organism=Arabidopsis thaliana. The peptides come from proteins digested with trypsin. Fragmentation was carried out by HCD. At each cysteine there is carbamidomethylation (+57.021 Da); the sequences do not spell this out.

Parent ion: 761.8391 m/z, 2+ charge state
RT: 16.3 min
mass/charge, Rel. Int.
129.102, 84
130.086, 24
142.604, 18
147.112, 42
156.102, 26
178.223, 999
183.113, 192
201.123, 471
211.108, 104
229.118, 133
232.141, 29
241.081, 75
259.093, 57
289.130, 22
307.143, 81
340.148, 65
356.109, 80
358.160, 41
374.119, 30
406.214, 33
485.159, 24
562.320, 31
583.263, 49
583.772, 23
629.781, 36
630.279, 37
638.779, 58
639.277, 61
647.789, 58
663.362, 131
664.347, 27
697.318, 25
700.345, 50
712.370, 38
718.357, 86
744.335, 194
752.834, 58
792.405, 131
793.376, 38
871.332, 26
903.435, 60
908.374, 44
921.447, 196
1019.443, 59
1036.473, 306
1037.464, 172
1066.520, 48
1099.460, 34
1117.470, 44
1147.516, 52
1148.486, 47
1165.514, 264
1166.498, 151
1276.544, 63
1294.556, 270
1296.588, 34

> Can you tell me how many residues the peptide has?
Residue count: 12.

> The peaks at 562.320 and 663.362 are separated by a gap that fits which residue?
The separation is 101.042, consistent with threonine (T) at residue mass 101.048.

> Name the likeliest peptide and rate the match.
EVEEDEETRVCK (99%)

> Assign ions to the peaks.
| m/z | ion |
|---|---|
| 129.102 | y1-H2O |
| 130.086 | y1-NH3 |
| 147.112 | y1 |
| 201.123 | a2 |
| 211.108 | b2-H2O |
| 229.118 | b2 |
| 241.081 | int(EE-H2O) |
| 259.093 | int(EE) |
| 307.143 | y2 |
| 340.148 | b3-H2O |
| 356.109 | int(EED-H2O) |
| 358.160 | b3 |
| 374.119 | int(EED) |
| 406.214 | y3 |
| 562.320 | y4 |
| 583.263 | y9++ |
| 638.779 | y10-H2O++ |
| 639.277 | y10-NH3++ |
| 647.789 | y10++ |
| 663.362 | y5 |
| 697.318 | y11++ |
| 752.834 | precursor-H2O++ |
| 792.405 | y6 |
| 903.435 | y7-H2O |
| 921.447 | y7 |
| 1019.443 | y8-NH3 |
| 1036.473 | y8 |
| 1099.460 | b9-H2O |
| 1117.470 | b9 |
| 1147.516 | y9-H2O |
| 1148.486 | y9-NH3 |
| 1165.514 | y9 |
| 1276.544 | y10-H2O |
| 1294.556 | y10 |

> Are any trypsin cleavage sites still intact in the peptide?
1, on the C-terminal side of R9.

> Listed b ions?
b2, b3 and b9.

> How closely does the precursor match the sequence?
Calculated m/z: 761.8381; error: +1.3 ppm.

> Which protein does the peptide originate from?
Pescadillo homolog (PES, Q9LYK7), residues 323 to 334 (shared; other genes: 2).